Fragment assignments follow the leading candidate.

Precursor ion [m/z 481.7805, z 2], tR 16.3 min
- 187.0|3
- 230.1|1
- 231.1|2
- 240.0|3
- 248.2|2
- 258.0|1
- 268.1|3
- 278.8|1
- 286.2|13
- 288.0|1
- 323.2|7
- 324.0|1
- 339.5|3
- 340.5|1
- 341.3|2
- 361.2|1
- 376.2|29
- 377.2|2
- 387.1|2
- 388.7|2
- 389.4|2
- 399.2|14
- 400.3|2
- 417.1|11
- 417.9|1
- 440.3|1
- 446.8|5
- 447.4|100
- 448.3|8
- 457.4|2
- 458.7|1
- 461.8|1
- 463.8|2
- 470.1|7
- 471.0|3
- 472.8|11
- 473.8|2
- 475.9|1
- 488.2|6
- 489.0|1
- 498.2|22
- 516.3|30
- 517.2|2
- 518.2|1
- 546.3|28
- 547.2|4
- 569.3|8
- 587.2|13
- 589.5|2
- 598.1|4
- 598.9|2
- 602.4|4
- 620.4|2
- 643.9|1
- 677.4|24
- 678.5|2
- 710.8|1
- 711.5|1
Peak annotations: 187.0 -> b2 | 268.1 -> b3-H2O | 286.2 -> b3 | 376.2 -> y1 | 377.2 -> y1 13C | 399.2 -> b4-H2O | 400.3 -> b4-H2O 13C | 417.1 -> b4 | 447.4 -> y2 | 448.3 -> y2 13C | 472.8 -> precursor-H2O^2 | 488.2 -> a5 | 498.2 -> b5-H2O | 516.3 -> b5 | 517.2 -> b5 13C | 546.3 -> y3 | 547.2 -> y3 13C | 569.3 -> b6-H2O | 587.2 -> b6 | 677.4 -> y4 | 678.5 -> y4 13C
Top candidate: EGVMVAK(tmt)
Confidence in the match: secure, 98%
Mods: a TMT 6/10/11-plex tag on K7 | Formula: C39[13C]4H76N9[15N]O12S | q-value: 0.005 | Order not fixed by the main ion series: E1-G2

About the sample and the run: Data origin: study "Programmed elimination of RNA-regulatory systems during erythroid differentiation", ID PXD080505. The study covers Homo sapiens and Mus musculus. The sample: material: sorted blood reticulocytes; method: TMT multiplexed, SPS-MS3 with FAIMS; fraction: BPRP fraction 08. Digestion protease: trypsin. MS2 fragmentation method: CID. MS2 resolution: low (0.5 m/z tolerance).